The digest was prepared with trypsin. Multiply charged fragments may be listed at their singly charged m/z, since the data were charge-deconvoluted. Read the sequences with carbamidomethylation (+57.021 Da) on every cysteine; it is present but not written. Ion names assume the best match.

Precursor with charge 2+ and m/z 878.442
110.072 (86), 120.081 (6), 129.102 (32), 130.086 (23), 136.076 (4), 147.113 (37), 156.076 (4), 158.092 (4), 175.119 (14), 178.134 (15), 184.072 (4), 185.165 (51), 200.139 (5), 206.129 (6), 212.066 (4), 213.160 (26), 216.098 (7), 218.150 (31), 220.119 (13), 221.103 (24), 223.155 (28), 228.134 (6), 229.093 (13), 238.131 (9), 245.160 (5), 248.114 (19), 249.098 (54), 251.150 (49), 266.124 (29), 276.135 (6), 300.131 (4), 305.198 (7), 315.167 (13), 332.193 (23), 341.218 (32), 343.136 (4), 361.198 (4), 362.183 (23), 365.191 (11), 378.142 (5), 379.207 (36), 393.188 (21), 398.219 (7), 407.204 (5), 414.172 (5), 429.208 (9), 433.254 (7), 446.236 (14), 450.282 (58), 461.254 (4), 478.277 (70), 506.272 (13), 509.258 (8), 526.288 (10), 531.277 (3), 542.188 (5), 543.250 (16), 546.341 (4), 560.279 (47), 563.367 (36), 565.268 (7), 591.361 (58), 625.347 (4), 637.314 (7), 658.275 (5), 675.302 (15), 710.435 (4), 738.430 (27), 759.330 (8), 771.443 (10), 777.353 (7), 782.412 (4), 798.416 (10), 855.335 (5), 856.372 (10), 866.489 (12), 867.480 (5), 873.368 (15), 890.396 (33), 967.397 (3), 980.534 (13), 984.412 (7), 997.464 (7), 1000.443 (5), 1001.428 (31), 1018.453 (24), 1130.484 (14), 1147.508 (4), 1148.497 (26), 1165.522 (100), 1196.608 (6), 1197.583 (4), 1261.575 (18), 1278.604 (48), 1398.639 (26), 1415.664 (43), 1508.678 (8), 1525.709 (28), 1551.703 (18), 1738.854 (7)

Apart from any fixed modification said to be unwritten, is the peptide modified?
No, none.

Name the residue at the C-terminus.
K = lysine.

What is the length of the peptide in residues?
The peptide is 15 residues long.

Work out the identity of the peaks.
110.072 H immonium, 120.081 F immonium, 129.102 y1-H2O, 130.086 y1-NH3, 147.113 y1, 185.165 a2, 200.139 y2-H2O, 213.160 b2, 216.098 int. NT, 218.150 y2, 223.155 int. HL-CO, 228.134 int. VQ, 229.093 int. NN, 238.131 int. QH-CO, 251.150 int. HL, 266.124 int. QH, 276.135 int. FQ, 300.131 int. NNA, 315.167 y3-NH3, 332.193 y3, 341.218 b3, 343.136 int. NNN, 365.191 int. VQH, 379.207 int. QHL, 398.219 int. HLF, 414.172 int. NNNA, 429.208 y4-NH3, 446.236 y4, 450.282 a4, 461.254 b4-NH3, 478.277 b4, 543.250 y5-NH3, 560.279 y5, 563.367 a5, 591.361 b5, 658.275 y6-NH3, 675.302 y6, 710.435 a6, 738.430 b6, 759.330 y7-NH3, 866.489 b7, 873.368 y8-NH3, 890.396 y8, 980.534 b8, 1000.443 y9-H2O, 1001.428 y9-NH3, 1018.453 y9, 1147.508 y10-H2O, 1148.497 y10-NH3, 1165.522 y10, 1196.608 b10, 1261.575 y11-NH3, 1278.604 y11, 1398.639 y12-NH3, 1415.664 y12, 1525.709 y13-H2O

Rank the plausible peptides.
LVQHLFQNTDNNNAK (prob. 99%)